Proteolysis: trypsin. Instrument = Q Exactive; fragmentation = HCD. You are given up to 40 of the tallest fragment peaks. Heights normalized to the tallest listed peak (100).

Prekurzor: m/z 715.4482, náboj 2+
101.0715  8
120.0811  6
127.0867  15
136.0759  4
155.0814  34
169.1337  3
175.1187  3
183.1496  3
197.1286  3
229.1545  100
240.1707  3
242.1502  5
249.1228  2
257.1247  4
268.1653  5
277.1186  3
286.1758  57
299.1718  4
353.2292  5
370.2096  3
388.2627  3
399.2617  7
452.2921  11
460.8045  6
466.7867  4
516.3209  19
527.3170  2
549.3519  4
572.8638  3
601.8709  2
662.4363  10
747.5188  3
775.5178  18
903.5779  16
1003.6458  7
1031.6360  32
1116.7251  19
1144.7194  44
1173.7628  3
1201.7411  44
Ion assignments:
| m/z | ion |
|---|---|
| 229.1545 | y2 |
| 286.1758 | y3 |
| 399.2617 | y4 |
| 527.3170 | y5 |
| 197.1286 | b2 |
| 353.2292 | b3 |
| 549.3519 | b5 |
| 662.4363 | b6 |
| 775.5178 | b7 |
| 388.2627 | b7^2 |
| 903.5779 | b8 |
| 452.2921 | b8^2 |
| 1031.6360 | b9 |
| 516.3209 | b9^2 |
| 1144.7194 | b10 |
| 572.8638 | b10^2 |
| 1201.7411 | b11 |
| 268.1653 | y3-H2O |
| 169.1337 | a2 |
| 747.5188 | a7 |
| 1003.6458 | a9 |
| 1116.7251 | a10 |
| 127.0867 | int GP-CO |
| 155.0814 | int GP |
| 242.1502 | int LQ |
| 257.1247 | int QQ |
| 299.1718 | int QIG |
| 370.2096 | int LQQ |
| 101.0715 | imm. Q |
Putative IDs: {"VPRPVLLQQIGPL": 0.99}
Mods: none
Chemical formula: C67H116N18O16
Calculated mass: 1428.8817 Da
Cleavages seen: 9 of 12
Peptide ends: one end was not made by the enzyme